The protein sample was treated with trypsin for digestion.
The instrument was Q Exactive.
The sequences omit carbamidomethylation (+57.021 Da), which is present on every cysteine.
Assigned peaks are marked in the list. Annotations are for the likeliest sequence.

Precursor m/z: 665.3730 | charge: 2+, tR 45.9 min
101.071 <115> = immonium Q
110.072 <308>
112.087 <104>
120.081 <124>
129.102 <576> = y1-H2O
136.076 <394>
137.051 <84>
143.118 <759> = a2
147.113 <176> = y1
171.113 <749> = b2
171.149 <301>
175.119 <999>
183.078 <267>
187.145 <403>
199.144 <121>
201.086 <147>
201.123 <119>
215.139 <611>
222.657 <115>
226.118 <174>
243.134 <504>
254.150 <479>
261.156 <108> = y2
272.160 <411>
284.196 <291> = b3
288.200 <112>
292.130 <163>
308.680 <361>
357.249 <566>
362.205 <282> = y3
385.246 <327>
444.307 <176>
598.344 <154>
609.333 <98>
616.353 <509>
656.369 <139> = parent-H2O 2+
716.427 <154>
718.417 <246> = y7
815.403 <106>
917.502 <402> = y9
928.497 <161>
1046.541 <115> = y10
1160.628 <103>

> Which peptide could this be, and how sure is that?
AVLEAQGSVLTNK [99%]